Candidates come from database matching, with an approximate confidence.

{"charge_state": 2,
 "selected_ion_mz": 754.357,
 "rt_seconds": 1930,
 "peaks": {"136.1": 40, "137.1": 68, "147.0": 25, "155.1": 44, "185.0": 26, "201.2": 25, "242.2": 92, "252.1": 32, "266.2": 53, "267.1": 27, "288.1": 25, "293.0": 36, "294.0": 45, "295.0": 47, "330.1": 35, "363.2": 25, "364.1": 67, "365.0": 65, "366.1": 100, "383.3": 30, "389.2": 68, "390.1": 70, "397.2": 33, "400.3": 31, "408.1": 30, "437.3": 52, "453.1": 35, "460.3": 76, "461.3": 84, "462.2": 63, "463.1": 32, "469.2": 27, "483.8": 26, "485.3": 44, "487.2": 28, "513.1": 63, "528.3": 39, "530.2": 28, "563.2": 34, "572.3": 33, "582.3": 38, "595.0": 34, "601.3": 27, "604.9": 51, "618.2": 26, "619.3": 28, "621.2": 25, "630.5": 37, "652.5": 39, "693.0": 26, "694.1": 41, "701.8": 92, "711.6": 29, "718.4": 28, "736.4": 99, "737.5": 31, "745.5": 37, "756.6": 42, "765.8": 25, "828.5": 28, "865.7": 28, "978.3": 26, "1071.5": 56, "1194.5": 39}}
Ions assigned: 155.1 y1; 383.3 y3; 828.5 y7; 1071.5 y9; 604.9 y10 2+; 437.3 b3; 137.1 y1-H2O; 745.5 prec-H2O 2+
Proposed peptides:
1. WLHNEDQMAVEK(+8) (99%)
Mods: a heavy SILAC label on K12
Molecular formula: C59[13C]6H98N16[15N]2O21S
Monoisotopic mass: 1506.7017 Da
Explained intensity: 13%
Protein: Transaldolase (TALDO1, P37837)
Species: Homo sapiens
Measured neutral mass: 1506.699 Da

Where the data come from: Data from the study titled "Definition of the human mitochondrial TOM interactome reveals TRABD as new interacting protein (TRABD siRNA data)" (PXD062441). The biological source of the sample is Homo sapiens. Recorded for this sample: strain: HEK293 Flp-In T-REx; material: whole cell lysate; medium: SILAC DMEM high glucose with 10% dialyzed FBS; time: 72 h after siRNA transfection; silac mix: TRABD siRNA versus non-targeting siRNA. The digesting enzyme was trypsin. Mass spectrometer Orbitrap Ascend, fragmentation HCD. Fragment m/z values are accurate only to about 0.5.